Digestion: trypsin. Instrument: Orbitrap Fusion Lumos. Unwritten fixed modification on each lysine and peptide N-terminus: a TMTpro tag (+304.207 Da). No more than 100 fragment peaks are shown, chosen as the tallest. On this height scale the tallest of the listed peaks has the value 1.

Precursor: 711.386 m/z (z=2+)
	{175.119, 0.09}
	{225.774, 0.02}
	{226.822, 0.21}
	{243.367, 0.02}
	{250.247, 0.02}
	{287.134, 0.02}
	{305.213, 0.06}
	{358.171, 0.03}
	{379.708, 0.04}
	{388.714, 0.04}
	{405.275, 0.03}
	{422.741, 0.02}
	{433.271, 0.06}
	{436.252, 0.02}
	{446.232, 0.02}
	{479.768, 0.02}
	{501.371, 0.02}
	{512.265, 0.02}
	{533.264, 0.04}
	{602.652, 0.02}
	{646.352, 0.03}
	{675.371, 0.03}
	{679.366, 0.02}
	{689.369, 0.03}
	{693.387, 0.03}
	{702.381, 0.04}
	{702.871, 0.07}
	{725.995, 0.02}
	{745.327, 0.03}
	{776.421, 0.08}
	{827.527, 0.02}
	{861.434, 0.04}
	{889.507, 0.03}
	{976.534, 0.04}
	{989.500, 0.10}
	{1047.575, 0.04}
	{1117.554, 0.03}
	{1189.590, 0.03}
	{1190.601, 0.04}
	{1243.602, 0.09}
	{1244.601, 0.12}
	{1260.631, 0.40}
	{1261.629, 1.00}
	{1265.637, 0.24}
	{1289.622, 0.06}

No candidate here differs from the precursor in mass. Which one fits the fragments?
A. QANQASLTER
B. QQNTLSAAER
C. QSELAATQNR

Chosen: B (QQNTLSAAER).

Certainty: 0.99
Fragment matches: 175.119 y1+, 287.134 y2-NH3+, 305.213 cleaved tag, 358.171 y3-NH3+, 405.275 a1+, 433.271 b1+, 446.232 y4+, 533.264 y5+, 646.352 y6+, 675.371 b3+, 702.381 parent-H2O++, 702.871 parent-NH3++, 776.421 b4+, 861.434 y8+, 889.507 b5+, 976.534 b6+, 989.500 y9+, 1047.575 b7+